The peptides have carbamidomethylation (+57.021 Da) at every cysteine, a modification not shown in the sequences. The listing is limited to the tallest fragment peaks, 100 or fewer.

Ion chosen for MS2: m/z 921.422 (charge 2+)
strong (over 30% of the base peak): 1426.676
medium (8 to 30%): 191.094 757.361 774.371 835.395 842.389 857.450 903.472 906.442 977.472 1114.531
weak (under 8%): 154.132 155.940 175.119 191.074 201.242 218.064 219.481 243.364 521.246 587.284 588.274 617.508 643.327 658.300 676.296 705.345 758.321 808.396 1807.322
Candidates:
* ASGEAPGSAHAAGTAEGGTSR	90%
Theoretical neutral mass: 1840.8300 Da | Bond coverage: 6 of 20 | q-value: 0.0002 | Protein match: Secreted protein (SRIMR7_27295, A0ABY3Z8Q6) | Residues: 190-210 | Stretches of unproven order: A1-S2, G3-A5, P6-A9, G13-S20
Peak assignments:
  175.119 y(1)
  835.395 y(9)
  977.472 y(11)
  1114.531 y(12)
  1426.676 y(16)
  842.389 y(19)^2
  588.274 y(6)-H2O
  521.246 PGSAHA internal

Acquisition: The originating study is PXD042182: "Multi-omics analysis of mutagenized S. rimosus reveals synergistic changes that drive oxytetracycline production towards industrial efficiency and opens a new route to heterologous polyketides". Organism(s): Streptomyces rimosus subsp. rimosus. Sample conditions: material: cells. The peptides result from digestion with trypsin. The spectra were recorded on Q Exactive HF. Multiply charged fragments may be listed at their singly charged m/z, since the data were charge-deconvoluted.